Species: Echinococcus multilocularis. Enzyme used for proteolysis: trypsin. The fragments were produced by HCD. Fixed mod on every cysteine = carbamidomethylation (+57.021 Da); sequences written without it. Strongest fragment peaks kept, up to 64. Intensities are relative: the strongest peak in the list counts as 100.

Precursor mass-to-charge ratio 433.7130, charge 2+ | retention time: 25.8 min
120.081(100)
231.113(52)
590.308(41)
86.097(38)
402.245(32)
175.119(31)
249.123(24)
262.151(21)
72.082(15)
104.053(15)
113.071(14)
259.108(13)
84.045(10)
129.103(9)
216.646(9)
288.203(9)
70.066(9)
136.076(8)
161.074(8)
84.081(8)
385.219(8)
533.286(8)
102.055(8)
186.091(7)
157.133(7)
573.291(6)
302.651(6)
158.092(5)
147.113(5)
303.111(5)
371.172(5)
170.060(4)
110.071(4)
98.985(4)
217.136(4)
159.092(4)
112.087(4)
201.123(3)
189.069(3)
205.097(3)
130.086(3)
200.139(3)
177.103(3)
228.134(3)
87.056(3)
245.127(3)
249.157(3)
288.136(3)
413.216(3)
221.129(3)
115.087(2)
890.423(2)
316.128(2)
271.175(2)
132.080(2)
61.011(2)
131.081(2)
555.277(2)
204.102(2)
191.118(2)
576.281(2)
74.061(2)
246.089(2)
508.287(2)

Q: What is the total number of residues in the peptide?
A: 7 residues long.

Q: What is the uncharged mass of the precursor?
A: Computed: 865.411 Da. Method: (m/z − 1.00728) × 2.

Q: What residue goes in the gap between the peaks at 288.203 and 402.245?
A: The gap is 114.042, which matches asparagine (N), residue mass 114.043.

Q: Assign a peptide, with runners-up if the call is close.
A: EFGMNIR 99%

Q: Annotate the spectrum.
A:
84.045 → E-H2O immonium
86.097 → L/I immonium
87.056 → N immonium
102.055 → a1
104.053 → M immonium
112.087 → R-NH3 immonium
120.081 → F immonium
158.092 → y1-NH3
161.074 → int GM-CO
175.119 → y1
177.103 → int FG-CO
189.069 → int GM
200.139 → int NI-CO
205.097 → int FG
228.134 → int NI
246.089 → int MN
249.123 → a2
259.108 → b2-H2O
271.175 → y2-NH3
288.203 → y2
303.111 → int GMN
316.128 → b3-H2O
385.219 → y3-NH3
402.245 → y3
533.286 → y4
590.308 → y5

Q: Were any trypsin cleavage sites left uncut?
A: It has none.

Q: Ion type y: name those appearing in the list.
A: y1, y2, y3, y4 and y5.

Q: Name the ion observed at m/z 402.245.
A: m/z 402.245 is assigned as y3, that is, the last 3 residues (NIR), charge 1+.